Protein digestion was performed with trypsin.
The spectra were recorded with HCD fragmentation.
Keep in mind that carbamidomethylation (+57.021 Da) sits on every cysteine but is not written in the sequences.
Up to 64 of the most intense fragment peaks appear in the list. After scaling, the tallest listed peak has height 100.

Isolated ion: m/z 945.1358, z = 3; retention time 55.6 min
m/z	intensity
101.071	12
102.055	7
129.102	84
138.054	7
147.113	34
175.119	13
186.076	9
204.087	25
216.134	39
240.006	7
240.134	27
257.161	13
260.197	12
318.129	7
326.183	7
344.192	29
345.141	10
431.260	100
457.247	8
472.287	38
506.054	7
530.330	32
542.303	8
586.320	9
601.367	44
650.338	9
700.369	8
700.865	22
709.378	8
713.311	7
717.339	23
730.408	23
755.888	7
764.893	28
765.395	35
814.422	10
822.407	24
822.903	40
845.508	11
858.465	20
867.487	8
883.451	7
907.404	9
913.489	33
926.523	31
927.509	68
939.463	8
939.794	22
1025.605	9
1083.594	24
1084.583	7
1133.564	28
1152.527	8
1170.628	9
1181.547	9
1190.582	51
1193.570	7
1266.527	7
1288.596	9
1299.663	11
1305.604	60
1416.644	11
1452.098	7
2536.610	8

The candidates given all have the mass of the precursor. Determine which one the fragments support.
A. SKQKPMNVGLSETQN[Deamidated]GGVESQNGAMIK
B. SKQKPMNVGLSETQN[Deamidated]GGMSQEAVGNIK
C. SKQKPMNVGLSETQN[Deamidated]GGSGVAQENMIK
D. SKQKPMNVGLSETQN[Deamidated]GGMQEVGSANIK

Answer: B

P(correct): 0.99
Peak annotations: 101.071 immonium Q; 102.055 immonium E; 129.102 y1-H2O; 147.113 y1; 216.134 b2; 257.161 int KQ; 260.197 y2; 318.129 int SET; 326.183 b3-H2O; 344.192 b3; 345.141 int TQN[Deamidated]; 431.260 y4; 457.247 b8++; 472.287 b4; 530.330 y5; 542.303 b10++; 601.367 y6; 650.338 b12++; 700.865 b13++; 717.339 y14++; 730.408 y7; 755.888 b14-H2O++; 764.893 b14++; 765.395 b14++ iso1; 814.422 b7; 822.407 b15++; 822.903 b15++ iso1; 858.465 y8; 913.489 b8; 939.463 prec-NH3+++; 939.794 prec-NH3+++ iso1; 1083.594 b10; 1133.564 y11; 1152.527 b22++; 1170.628 b11; 1181.547 y23++; 1190.582 y12; 1288.596 y13-NH3; 1299.663 b12; 1305.604 y13; 1416.644 y14-NH3